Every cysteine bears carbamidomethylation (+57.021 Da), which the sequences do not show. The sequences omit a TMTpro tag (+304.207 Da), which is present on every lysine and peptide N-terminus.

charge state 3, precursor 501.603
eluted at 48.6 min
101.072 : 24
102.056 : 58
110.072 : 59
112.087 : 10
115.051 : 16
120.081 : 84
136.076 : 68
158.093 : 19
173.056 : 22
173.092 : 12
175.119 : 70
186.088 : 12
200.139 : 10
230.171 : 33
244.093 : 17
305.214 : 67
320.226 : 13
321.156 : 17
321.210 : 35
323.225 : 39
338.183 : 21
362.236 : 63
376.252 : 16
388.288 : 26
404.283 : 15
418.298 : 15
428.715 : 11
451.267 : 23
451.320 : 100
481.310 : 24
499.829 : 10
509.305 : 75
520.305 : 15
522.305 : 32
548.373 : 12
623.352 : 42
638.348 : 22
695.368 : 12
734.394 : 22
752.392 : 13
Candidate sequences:
  GFEGGQTALYR, 0.99
Formula: C61[13C]7H104N16[15N]2O20; Theoretical neutral mass: 1501.7850 Da; Matched intensity: 64%; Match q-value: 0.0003; Protein match: Large ribosomal subunit protein uL15c (RPL15, P25873); Position in protein: 129-139; Stretches of unproven order: none
Peak assignments: 101.072: imm(Q), 102.056: imm(E), 112.087: imm(R-17), 115.051: int GG, 120.081: imm(F), 136.076: imm(Y), 158.093: y1-17, 173.092: int TA, 175.119: y1, 186.088: int GQ, 244.093: int EGG, 305.214: tag ion, 321.156: y2-17, 338.183: y2, 362.236: b1, 451.267: y3, 481.310: a2, 509.305: b2, 522.305: y4, 623.352: y5, 638.348: b3, 695.368: b4, 752.392: b5

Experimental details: This sample is of Arabidopsis thaliana origin. The sample: material: seedlings; medium: MS solid medium. Proteins were cut into peptides with trypsin. Recorded with HCD fragmentation (instrument: Q Exactive HF).